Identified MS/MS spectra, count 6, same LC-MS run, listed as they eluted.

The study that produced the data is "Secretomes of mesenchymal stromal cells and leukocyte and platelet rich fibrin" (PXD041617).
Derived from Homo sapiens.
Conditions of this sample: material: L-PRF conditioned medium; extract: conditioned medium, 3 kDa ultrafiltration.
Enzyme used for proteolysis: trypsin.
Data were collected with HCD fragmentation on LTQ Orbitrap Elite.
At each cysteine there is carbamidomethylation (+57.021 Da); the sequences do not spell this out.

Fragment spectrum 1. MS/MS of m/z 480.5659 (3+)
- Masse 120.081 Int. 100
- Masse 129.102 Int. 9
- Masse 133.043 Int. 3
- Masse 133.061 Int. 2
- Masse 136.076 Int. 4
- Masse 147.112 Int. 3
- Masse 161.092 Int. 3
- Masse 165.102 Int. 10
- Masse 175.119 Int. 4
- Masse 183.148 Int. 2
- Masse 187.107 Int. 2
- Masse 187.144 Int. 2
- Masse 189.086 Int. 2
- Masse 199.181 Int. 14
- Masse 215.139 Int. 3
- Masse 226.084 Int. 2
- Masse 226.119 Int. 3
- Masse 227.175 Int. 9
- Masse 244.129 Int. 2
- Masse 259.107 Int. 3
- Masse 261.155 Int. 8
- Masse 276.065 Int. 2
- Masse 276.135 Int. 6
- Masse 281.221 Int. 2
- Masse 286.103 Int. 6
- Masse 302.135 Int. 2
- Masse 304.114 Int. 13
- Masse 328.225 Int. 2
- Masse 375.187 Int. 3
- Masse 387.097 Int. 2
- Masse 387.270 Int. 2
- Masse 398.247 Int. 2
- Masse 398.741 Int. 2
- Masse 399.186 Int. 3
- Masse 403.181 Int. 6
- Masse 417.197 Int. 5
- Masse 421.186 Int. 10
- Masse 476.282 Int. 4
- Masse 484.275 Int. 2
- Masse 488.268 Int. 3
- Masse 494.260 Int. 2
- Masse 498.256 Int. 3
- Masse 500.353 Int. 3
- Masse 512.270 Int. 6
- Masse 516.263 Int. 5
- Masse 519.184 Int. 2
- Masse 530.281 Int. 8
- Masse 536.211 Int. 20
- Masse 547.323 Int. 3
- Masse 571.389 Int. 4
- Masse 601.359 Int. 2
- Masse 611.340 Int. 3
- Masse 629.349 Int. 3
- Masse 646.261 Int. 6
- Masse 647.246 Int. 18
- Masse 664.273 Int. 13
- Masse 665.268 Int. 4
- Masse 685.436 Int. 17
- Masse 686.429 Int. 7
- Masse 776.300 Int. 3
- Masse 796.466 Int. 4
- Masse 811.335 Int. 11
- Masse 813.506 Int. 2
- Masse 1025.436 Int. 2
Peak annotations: y1 +K at 147.112; y2 +N at 261.155; y3 +C at 421.186; y4 +D at 536.211; y5 +Q at 664.273; y6 +F at 811.335; y8 +DV at 1025.436; b2 +IL at 227.175; b3 +T at 328.225; b5 +SD at 530.281; b6 +V at 629.349; y1-18 at 129.102; y2-17 at 244.129; y4-17 at 519.184; y5-18 at 646.261; y5-17 at 647.246; b5-18 at 512.270; b6-18 at 611.340; a2 at 199.181; internal TS-28 at 161.092; internal LT-28 at 187.144; internal TS at 189.086; internal LT at 215.139; internal DC at 276.065; internal TSD-18 at 286.103; internal SDV at 302.135; internal TSD at 304.114; internal TSDV at 403.181; internal LTSD at 417.197; Imm-F at 120.081; Imm-C(cam) at 133.043
Best candidate: ILTSDVFQDCNK
Confidence in the match: 99%
Explained intensity: 71% | Bonds covered: 10 of 11 | Order taken from the database: none
Likely interfering peptide: FQNALLVR [z=2] - y1 at 175.119; b2 at 276.135; y3 at 387.270; y4 at 500.353; y5 at 571.389; y6 at 685.436

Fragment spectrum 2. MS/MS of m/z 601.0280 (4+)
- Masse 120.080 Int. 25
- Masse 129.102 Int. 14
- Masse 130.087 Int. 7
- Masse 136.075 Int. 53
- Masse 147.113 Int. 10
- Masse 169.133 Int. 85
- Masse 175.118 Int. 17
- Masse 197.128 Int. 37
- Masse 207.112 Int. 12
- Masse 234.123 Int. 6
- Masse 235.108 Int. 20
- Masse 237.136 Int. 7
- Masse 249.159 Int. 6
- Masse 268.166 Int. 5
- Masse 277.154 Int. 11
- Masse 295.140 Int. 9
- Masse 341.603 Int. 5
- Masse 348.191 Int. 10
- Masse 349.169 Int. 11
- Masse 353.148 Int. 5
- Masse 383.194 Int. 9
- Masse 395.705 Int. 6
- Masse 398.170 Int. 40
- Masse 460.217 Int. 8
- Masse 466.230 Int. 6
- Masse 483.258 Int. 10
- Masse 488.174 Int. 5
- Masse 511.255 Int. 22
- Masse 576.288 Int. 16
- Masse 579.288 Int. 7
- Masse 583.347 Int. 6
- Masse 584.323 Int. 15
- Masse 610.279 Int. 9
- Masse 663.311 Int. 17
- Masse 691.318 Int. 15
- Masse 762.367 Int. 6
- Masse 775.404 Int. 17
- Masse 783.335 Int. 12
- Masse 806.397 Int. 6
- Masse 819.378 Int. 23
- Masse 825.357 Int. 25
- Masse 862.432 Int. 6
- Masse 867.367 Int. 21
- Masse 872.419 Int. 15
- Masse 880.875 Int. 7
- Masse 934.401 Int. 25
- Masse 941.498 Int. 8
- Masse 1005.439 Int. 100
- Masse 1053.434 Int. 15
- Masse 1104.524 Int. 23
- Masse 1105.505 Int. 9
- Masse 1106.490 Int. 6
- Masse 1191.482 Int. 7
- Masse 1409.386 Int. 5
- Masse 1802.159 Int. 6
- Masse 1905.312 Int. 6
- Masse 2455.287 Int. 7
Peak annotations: y1 +K at 147.113; y3 +SD at 349.169; y5 +NF at 610.279; y7 +PC at 867.367; y9 +GE at 1053.434; y14(2+) at 825.357; b2 +YA at 235.108; b3 +Y at 398.170; b4 +L at 511.255; y1-18 at 129.102; y1-17 at 130.087; y15-17(2+) at 880.875; a2 at 207.112; a4 at 483.258; internal AYL at 348.191; internal PSQF at 460.217; Imm-F at 120.080; Imm-Y at 136.075
Best candidate: YAYLLQPSQFHGEPCNFSDK
Confidence in the match: 90%
Explained intensity: 35% | Bonds covered: 9 of 19 | Order taken from the database: Y1-A2, L5-Q6, P7-H11, G12-E13, P14-C15, N16-F17, S18-D19

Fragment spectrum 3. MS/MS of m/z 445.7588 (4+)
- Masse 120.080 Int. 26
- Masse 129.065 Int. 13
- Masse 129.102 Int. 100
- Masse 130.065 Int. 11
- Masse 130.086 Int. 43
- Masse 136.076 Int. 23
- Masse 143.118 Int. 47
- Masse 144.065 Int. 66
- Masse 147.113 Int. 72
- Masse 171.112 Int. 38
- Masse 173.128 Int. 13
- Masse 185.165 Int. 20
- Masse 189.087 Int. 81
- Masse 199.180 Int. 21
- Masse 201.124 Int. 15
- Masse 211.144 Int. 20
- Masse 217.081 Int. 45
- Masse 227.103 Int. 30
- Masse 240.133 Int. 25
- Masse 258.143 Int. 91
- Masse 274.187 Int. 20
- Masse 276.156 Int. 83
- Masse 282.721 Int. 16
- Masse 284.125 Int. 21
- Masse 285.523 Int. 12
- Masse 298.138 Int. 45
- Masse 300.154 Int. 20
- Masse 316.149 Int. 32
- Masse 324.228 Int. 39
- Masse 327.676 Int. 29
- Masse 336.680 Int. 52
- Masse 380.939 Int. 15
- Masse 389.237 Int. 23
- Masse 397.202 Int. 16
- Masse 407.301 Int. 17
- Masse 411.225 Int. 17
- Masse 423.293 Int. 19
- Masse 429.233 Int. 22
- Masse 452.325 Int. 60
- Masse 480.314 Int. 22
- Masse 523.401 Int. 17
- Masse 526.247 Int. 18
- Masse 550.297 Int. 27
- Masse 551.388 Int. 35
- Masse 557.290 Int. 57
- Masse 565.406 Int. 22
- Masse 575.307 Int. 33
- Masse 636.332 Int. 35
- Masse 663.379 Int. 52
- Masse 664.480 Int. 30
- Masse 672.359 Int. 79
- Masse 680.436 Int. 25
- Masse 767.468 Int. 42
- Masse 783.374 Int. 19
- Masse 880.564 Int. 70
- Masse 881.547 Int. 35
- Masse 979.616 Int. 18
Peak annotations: y1 +K at 147.113; y2 +E at 276.156; y3 +L at 389.237; y5 +EG at 575.307; y6 +P at 672.359; y6(2+) at 336.680; b2 +DT at 217.081; b3 +V at 316.149; b4 +I at 429.233; b7 +KPL at 767.468; b8 +L at 880.564; b9 +V at 979.616; y1-18 at 129.102; y1-17 at 130.086; y2-18 at 258.143; y5-18 at 557.290; y6-18(2+) at 327.676; y7-18 at 783.374; b3-18 at 298.138; b4-18 at 411.225; a2 at 189.087; internal GL-28 at 143.118; internal GL at 171.112; internal TV-28 at 173.128; internal TV at 201.124; internal PL at 211.144; internal EP at 227.103; internal PEG at 284.125; internal EGL at 300.154; internal PLL at 324.228; internal PLLV at 423.293; internal IKPL at 452.325; internal PEGLE at 526.247
Best candidate: DTVIKPLLVEPEGLEK
Confidence in the match: 99%
Explained intensity: 70% | Bonds covered: 11 of 15 | Order taken from the database: D1-T2, K5-L7, E12-G13

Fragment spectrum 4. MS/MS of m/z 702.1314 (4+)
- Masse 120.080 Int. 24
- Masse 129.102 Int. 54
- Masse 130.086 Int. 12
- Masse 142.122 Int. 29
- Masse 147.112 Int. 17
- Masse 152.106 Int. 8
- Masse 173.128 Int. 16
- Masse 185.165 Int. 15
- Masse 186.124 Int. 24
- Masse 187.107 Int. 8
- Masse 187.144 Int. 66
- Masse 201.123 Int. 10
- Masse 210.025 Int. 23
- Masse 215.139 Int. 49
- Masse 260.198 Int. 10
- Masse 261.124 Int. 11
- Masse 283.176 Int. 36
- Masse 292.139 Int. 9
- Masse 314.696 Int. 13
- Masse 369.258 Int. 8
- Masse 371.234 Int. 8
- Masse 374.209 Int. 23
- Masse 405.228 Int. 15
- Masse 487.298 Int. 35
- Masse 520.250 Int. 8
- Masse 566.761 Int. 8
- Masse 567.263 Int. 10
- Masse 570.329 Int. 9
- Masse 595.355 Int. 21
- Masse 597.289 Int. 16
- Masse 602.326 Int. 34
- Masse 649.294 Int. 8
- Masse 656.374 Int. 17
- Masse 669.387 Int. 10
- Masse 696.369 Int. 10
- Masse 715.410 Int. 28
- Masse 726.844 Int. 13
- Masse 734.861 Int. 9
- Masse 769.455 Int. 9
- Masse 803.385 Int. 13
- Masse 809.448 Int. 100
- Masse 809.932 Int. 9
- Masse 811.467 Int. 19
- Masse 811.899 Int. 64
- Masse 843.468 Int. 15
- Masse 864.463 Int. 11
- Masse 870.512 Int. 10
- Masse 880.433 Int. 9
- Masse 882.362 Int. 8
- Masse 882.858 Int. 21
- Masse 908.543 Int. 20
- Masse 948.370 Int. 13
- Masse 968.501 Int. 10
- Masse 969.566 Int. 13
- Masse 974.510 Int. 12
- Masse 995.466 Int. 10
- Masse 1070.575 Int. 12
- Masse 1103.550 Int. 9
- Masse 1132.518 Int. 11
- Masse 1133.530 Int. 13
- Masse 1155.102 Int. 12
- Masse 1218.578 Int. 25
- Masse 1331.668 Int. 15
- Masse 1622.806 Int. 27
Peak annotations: y3 +QAR at 374.209; y4 +I at 487.298; y5 +D at 602.326; y6 +L at 715.410; y7 +Q at 843.468; y8 +M at 974.510; y9 +E at 1103.550; y10 +D at 1218.578; y11 +L at 1331.668; y12(2+) +H at 734.861; y14 +PG at 1622.806; y14(2+) at 811.899; y17(2+) +LTV at 968.501; y20(2+) +PYI at 1155.102; y23(3+) +PGK at 864.463; b2 +IT at 215.139; b8 at 870.512; b13(2+) at 669.387; y14-17(2+) at 803.385; a2 at 187.144; internal PGK at 283.176; internal PGH at 292.139; internal PGHLD at 520.250; internal PGHLDE at 649.294; internal PGKPYI at 656.374
Best candidate: ITPGKPYILTVPGHLDEMQLDIQAR
Confidence in the match: 99%
Explained intensity: 46% | Bonds covered: 14 of 24 | Order taken from the database: I1-T2, P3-K5, P6-I8, L9-V11, P12-G13, Q23-R25

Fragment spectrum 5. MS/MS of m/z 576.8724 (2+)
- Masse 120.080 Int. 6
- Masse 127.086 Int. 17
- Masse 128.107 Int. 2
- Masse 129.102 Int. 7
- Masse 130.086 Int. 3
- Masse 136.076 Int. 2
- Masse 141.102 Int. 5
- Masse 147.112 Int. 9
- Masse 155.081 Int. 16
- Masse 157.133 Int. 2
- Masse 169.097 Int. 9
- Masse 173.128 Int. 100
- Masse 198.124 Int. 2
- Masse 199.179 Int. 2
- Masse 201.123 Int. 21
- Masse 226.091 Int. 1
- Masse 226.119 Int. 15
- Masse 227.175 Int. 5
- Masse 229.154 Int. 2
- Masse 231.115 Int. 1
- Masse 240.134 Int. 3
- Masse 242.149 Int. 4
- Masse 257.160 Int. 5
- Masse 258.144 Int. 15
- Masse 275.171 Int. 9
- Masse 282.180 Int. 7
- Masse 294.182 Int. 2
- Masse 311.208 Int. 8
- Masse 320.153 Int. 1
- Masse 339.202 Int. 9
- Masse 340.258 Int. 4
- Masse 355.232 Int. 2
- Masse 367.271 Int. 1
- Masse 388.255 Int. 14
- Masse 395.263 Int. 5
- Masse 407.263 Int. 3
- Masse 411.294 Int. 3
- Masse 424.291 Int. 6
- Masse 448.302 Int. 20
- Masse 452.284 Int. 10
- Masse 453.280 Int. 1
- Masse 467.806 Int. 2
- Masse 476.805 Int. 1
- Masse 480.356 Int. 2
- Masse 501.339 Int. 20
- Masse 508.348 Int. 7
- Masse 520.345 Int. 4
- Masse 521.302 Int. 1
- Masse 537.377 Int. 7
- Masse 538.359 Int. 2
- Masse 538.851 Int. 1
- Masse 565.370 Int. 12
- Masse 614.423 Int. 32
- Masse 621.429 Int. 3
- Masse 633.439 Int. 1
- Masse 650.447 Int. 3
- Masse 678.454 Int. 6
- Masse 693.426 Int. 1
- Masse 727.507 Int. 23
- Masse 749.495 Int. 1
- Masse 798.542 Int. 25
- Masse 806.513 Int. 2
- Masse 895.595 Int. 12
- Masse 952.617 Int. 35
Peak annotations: y1 +K at 147.112; y2 +Q at 275.171; y3 +L at 388.255; y4 +L at 501.339; y5 +L at 614.423; y6 +L at 727.507; y7 +A at 798.542; y8 +P at 895.595; y8(2+) at 448.302; y9 +G at 952.617; b2 +SL at 201.123; b3 +G at 258.144; y1-18 at 129.102; y1-17 at 130.086; y2-18 at 257.160; b3-18 at 240.134; b6-18 at 521.302; a2 at 173.128; internal GP-28 at 127.086; internal PA-28 at 141.102; internal GP at 155.081; internal PA at 169.097; internal LL-28 at 199.179; internal GPA at 226.119; internal LL at 227.175; internal LQ at 242.149; internal PAL at 282.180; internal LGPA at 339.202; internal LLL at 340.258; internal LLQ at 355.232; internal PALL at 395.263; internal ALLL at 411.294; internal PALLL at 508.348; internal PALLLL at 621.429
Best candidate: SLGPALLLLQK
Confidence in the match: 99%
Explained intensity: 83% | Bonds covered: 9 of 10 | Order taken from the database: S1-L2

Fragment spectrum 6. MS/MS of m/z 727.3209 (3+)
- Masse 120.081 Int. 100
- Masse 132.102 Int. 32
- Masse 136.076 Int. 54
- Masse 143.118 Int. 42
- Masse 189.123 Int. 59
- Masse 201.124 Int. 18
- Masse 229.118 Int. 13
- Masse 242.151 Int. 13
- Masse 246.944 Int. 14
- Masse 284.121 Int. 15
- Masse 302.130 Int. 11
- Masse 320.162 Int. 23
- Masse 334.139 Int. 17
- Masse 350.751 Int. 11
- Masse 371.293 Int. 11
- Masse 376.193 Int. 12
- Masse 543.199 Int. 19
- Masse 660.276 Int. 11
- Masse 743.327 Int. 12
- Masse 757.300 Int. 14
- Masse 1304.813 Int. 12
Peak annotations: y1 +I at 132.102; y2 +G at 189.123; y3 +M at 320.162; b3 +ETA at 302.130; b7 at 660.276; b3-18 at 284.121; b6-18 at 543.199; b8-18 at 757.300; internal DI-28 at 201.124; internal DI at 229.118; internal IQ at 242.151; internal FAD at 334.139; Imm-F at 120.081; Imm-Y at 136.076
Best candidate: ETASGDVDSFYNFADIQMGI
Confidence in the match: 90%
Explained intensity: 78% | Bonds covered: 5 of 19 | Order taken from the database: E1-A3, S4-V7, D8-Q17